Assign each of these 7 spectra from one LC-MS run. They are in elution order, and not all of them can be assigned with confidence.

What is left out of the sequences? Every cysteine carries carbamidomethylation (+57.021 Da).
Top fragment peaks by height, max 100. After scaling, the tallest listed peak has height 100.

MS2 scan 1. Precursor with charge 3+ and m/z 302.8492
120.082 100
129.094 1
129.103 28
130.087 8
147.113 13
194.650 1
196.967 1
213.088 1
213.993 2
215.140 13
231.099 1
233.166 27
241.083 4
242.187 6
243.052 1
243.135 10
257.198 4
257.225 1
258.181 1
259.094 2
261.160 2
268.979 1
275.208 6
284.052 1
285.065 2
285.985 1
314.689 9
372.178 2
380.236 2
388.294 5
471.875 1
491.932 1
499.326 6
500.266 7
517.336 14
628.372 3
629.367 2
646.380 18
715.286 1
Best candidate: FIEELKK
How sure: 98%
Fragment matches:
| m/z | ion |
|---|---|
| 120.082 | Imm-F |
| 129.103 | y(1)-H2O |
| 233.166 | a(2) |
| 646.380 | y(5) |
| 517.336 | y(4) |
| 215.140 | internal IE-CO |
| 147.113 | y(1) |
| 243.135 | internal IE |
| 314.689 | y(5)-H2O²⁺ |
| 130.087 | y(1)-NH3 |
| 499.326 | y(4)-H2O |
| 242.187 | internal LK |
| 275.208 | y(2) |
| 388.294 | y(3) |
| 257.198 | y(2)-H2O |
| 241.083 | internal EE-H2O |
| 628.372 | y(5)-H2O |
| 372.178 | internal IEE |
| 380.236 | y(6)²⁺ |
| 261.160 | b(2) |
| 259.094 | internal EE |
| 231.099 | internal EE-CO |
| 194.650 | y(3)²⁺ |
| 258.181 | y(2)-NH3 |

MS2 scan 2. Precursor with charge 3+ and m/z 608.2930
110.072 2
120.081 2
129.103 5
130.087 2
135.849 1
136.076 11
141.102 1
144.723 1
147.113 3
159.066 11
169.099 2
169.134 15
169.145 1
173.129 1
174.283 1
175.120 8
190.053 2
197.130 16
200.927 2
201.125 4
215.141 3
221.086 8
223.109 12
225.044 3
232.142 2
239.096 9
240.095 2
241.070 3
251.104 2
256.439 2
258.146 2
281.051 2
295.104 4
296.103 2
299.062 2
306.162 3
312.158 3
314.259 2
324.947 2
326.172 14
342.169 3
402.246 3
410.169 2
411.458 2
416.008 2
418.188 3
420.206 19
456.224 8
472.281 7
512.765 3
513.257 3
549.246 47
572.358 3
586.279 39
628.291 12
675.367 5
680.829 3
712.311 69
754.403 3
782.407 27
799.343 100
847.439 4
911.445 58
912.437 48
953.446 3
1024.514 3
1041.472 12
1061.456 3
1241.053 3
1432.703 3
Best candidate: M[Oxidation]NRPAPVEISYENMR
How sure: 99%
From protein: Protein tyrosine phosphatase type IVA 2 (PTP4A2, Q12974)
Residues: 1-15
Fragment matches:
| m/z | ion |
|---|---|
| 799.343 | y(6) |
| 712.311 | y(5) |
| 911.445 | b(8) |
| 912.437 | y(7) |
| 549.246 | y(4) |
| 586.279 | b(5) |
| 782.407 | b(7) |
| 420.206 | y(3) |
| 197.130 | internal PV |
| 169.134 | internal PV-CO |
| 326.172 | internal PVE |
| 1041.472 | y(8) |
| 223.109 | internal SY-CO |
| 136.076 | Imm-Y |
| 456.224 | b(8)²⁺ |
| 175.120 | y(1) |
| 201.125 | internal IS |
| 1024.514 | b(9) |
| 306.162 | y(2) |
| 512.765 | b(9)²⁺ |
| 754.403 | a(7) |
| 342.169 | b(6)²⁺ |
| 418.188 | b(3) |
| 251.104 | internal SY |
| 169.099 | internal PA |
| 173.129 | internal IS-CO |
| 141.102 | internal PA-CO |

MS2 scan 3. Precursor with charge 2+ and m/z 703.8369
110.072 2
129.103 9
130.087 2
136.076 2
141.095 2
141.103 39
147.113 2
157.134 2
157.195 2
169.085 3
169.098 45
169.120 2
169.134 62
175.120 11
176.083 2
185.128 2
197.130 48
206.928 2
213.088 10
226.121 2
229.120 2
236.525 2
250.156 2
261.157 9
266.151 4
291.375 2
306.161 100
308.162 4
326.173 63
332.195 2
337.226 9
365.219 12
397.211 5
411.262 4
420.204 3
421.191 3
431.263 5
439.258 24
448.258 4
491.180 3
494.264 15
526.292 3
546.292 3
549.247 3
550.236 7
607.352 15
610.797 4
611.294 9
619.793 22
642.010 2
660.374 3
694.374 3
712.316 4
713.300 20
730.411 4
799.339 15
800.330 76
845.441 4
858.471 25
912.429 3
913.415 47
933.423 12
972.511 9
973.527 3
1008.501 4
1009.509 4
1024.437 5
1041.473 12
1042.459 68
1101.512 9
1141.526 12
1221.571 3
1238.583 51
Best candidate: PAPVEISYEN[Deamidated]MR
How sure: 99%
From protein: Protein tyrosine phosphatase type IVA 2 (PTP4A2, Q12974)
Residues: 4-15
Fragment matches:
| m/z | ion |
|---|---|
| 306.161 | y(2) |
| 800.330 | y(6) |
| 1042.459 | y(8) |
| 326.173 | internal PVE |
| 169.134 | internal PV-CO |
| 1238.583 | y(10) |
| 197.130 | internal PV |
| 913.415 | y(7) |
| 169.098 | b(2) |
| 141.103 | a(2) |
| 439.258 | internal PVEI |
| 619.793 | y(10)²⁺ |
| 713.300 | y(5) |
| 607.352 | b(6) |
| 494.264 | b(5) |
| 365.219 | b(4) |
| 1141.526 | y(9) |
| 175.120 | y(1) |
| 1101.512 | b(10) |
| 337.226 | a(4) |
| 550.236 | y(4) |
| 397.211 | internal APVE |
| 1024.437 | y(8)-H2O |
| 266.151 | b(3) |
| 610.797 | y(10)-H2O²⁺ |
| 308.162 | internal PVE-H2O |
| 526.292 | internal PVEIS |
| 421.191 | y(3) |
| 694.374 | b(7) |
| 229.120 | internal VE |
| 136.076 | Imm-Y |

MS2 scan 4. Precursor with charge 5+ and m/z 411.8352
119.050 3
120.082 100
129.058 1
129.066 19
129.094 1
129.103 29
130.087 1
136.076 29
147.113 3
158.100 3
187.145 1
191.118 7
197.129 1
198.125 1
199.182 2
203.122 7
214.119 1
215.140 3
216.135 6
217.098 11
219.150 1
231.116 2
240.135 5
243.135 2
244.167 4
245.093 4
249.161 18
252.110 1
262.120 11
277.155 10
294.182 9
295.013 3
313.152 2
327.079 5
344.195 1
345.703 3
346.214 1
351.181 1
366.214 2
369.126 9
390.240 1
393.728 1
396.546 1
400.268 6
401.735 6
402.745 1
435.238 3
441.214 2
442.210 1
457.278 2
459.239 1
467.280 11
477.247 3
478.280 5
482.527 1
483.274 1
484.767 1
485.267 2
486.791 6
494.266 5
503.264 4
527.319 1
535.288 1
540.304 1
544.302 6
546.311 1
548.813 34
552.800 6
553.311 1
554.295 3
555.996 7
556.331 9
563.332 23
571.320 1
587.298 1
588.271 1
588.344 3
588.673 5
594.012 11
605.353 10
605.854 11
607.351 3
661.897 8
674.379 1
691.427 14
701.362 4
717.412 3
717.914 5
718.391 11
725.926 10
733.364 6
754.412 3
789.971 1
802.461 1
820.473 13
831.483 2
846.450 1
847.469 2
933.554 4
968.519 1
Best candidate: GAFNSKQLLYLEKYRPK
How sure: 99%
Fragment matches:
| m/z | ion |
|---|---|
| 120.082 | Imm-F |
| 548.813 | y(8)²⁺ |
| 129.103 | y(1)-H2O |
| 136.076 | Imm-Y |
| 563.332 | y(4) |
| 129.066 | b(2) |
| 249.161 | internal LY-CO |
| 691.427 | y(5) |
| 820.473 | y(6) |
| 605.854 | y(9)²⁺+i |
| 594.012 | y(14)³⁺ |
| 467.280 | y(7)²⁺ |
| 262.120 | internal FN |
| 725.926 | y(11)²⁺ |
| 277.155 | internal LY |
| 605.353 | y(9)²⁺ |
| 556.331 | y(13)³⁺+i |
| 661.897 | y(10)²⁺ |
| 555.996 | y(13)³⁺ |
| 552.800 | b(10)-H2O²⁺ |
| 216.135 | internal SK |
| 733.364 | b(7) |
| 401.735 | y(6)-H2O²⁺ |
| 400.268 | y(3) |
| 717.914 | y(11)-NH3²⁺+i |
| 244.167 | y(2) |
| 933.554 | y(7) |
| 477.247 | internal FNSK |
| 717.412 | y(11)-NH3²⁺ |
| 215.140 | internal LE-CO |
| 147.113 | y(1) |
| 457.278 | internal SKQL |
| 366.214 | y(8)³⁺ |
| 243.135 | internal LE |
| 846.450 | b(8) |
| 198.125 | internal SK-H2O |
| 802.461 | y(6)-H2O |
| 346.214 | y(5)²⁺ |
| 789.971 | y(12)²⁺ |
| 130.087 | y(1)-NH3 |
| 390.240 | internal LLY |
| 587.298 | b(6)-H2O |
| 344.195 | internal SKQ |
| 540.304 | y(8)-NH3²⁺ |
| 546.311 | y(4)-NH3 |

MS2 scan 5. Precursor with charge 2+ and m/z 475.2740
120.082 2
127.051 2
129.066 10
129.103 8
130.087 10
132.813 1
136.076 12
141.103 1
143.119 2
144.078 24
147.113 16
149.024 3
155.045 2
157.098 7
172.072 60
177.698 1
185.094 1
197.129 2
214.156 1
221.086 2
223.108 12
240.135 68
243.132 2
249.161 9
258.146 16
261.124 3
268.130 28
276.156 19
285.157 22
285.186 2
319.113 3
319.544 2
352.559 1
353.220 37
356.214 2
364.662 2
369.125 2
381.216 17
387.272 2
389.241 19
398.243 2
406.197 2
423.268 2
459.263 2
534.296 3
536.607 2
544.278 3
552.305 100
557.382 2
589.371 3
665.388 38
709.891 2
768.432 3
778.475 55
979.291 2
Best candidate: [Carbamyl]-QLLYLEK
How sure: 99%
Fragment matches:
| m/z | ion |
|---|---|
| 552.305 | y(4) |
| 172.072 | b(1) |
| 778.475 | y(6) |
| 665.388 | y(5) |
| 268.130 | b(2)-NH3 |
| 144.078 | a(1) |
| 285.157 | b(2) |
| 389.241 | y(3) |
| 276.156 | y(2) |
| 381.216 | b(3)-NH3 |
| 147.113 | y(1) |
| 258.146 | y(2)-H2O |
| 136.076 | Imm-Y |
| 130.087 | y(1)-NH3 |
| 129.103 | y(1)-H2O |
| 534.296 | y(4)-H2O |
| 544.278 | b(4)-NH3 |
| 406.197 | internal YLE |
| 398.243 | b(3) |

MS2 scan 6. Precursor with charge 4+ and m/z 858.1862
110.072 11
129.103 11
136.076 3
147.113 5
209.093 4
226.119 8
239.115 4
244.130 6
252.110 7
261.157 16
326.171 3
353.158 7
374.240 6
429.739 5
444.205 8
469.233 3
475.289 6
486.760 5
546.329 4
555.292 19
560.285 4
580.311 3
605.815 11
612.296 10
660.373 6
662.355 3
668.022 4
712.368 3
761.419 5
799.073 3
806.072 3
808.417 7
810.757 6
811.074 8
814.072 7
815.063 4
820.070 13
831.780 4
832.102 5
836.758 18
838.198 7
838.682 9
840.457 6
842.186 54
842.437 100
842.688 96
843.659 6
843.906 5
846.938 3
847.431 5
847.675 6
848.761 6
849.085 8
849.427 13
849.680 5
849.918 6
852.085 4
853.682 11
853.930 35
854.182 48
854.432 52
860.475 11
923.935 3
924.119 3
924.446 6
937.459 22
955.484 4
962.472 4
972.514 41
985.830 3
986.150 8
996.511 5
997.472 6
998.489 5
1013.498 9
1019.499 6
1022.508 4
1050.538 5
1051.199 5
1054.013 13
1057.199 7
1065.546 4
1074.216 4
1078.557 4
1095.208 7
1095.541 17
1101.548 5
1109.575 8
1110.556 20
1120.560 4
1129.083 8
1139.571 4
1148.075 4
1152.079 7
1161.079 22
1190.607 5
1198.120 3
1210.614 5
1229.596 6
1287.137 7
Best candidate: [Carbamyl]-MNRPAPVEVTYKNM[Oxidation]RFLITHNPTNATLNK
How sure: 60%
Also possible: [Carbamyl]-M[Oxidation]NRPAPVEVTYKNMRFLITHNPTNATLNK 30%
The fragments leave the site open.
From protein: Protein tyrosine phosphatase type IVA 1 (PTP4A1, Q93096)
Residues: 4-32
Fragment matches for the leading candidate:
| m/z | ion |
|---|---|
| 854.432 | parent-NH3⁴⁺+2i |
| 854.182 | parent-NH3⁴⁺+i |
| 972.514 | y(9) |
| 853.930 | parent-NH3⁴⁺ |
| 1161.079 | b(19)²⁺ |
| 1110.556 | b(18)²⁺ |
| 555.292 | y(10)²⁺ |
| 1095.541 | b(28)³⁺+i |
| 261.157 | y(2) |
| 1054.013 | b(17)²⁺ |
| 110.072 | Imm-H |
| 129.103 | y(1)-H2O |
| 605.815 | y(11)²⁺ |
| 853.682 | parent-H2O⁴⁺ |
| 1109.575 | y(10) |
| 353.158 | internal THN |
| 1057.199 | b(27)³⁺ |
| 1095.208 | b(28)³⁺ |
| 1152.079 | b(19)-H2O²⁺ |
| 840.457 | y(8)-H2O |
| 997.472 | b(16)²⁺ |
| 924.446 | b(23)³⁺+i |
| 244.130 | y(2)-NH3 |
| 1019.499 | b(26)³⁺ |
| 374.240 | y(3) |
| 660.373 | y(6) |
| 475.289 | y(4) |
| 147.113 | y(1) |
| 1101.548 | b(18)-H2O²⁺ |
| 429.739 | y(8)²⁺ |
| 1210.614 | y(11) |
| 486.760 | y(9)²⁺ |
| 761.419 | y(7) |
| 1120.560 | b(10)-H2O |
| 546.329 | y(5) |
| 955.484 | y(9)-NH3 |
| 136.076 | Imm-Y |
| 985.830 | b(25)³⁺ |
| 326.171 | internal PVE |
| 662.355 | y(12)²⁺ |
| 924.119 | b(23)³⁺ |

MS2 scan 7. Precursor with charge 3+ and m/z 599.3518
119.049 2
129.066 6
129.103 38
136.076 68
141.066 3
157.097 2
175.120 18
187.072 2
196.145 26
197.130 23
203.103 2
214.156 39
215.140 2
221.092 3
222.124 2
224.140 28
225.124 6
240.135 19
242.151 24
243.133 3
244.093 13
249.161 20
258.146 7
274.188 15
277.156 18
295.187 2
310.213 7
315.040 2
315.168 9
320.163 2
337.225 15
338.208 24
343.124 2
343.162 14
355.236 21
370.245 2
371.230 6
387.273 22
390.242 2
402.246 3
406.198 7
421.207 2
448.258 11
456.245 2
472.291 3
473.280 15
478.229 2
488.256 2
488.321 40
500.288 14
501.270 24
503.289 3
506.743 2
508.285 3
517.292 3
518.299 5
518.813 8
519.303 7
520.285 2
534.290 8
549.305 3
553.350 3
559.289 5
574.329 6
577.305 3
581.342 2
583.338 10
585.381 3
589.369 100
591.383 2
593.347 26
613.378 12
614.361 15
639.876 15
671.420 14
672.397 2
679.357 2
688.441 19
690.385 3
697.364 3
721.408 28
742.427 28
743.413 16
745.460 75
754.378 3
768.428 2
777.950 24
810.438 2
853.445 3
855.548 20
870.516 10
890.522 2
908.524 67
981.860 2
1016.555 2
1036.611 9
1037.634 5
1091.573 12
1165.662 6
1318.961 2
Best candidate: FIEELKKYGVTTIVR
How sure: 99%
From protein: Protein tyrosine phosphatase type IVA 1 (PTP4A1, Q93096)
Residues: 33-47
Fragment matches:
| m/z | ion |
|---|---|
| 589.369 | y(5) |
| 745.460 | y(7) |
| 136.076 | Imm-Y |
| 908.524 | y(8) |
| 488.321 | y(4) |
| 129.103 | internal GV-CO |
| 593.347 | parent-H2O³⁺ |
| 197.130 | internal TI-H2O |
| 387.273 | y(3) |
| 688.441 | y(6) |
| 240.135 | internal GVT-H2O |
| 175.120 | y(1) |
| 274.188 | y(2) |
| 1091.573 | b(9)-NH3 |
| 448.258 | internal KYGV |
| 870.516 | b(7)-H2O |
| 1036.611 | y(9) |
| 518.813 | y(9)²⁺ |
| 258.146 | internal GVT |
| 225.124 | internal IE-H2O |
| 371.230 | internal ELK |
| 243.133 | internal IE |
| 221.092 | internal YG |
| 517.292 | b(8)-H2O²⁺ |
| 421.207 | internal YGVT |
| 203.103 | internal TT |
| 295.187 | y(5)²⁺ |
| 320.163 | internal YGV |
| 370.245 | y(3)-NH3 |
| 215.140 | internal TI |
| 157.097 | internal GV |

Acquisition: Organism(s): Homo sapiens. Protease: trypsin. Spectra were acquired by HCD fragmentation.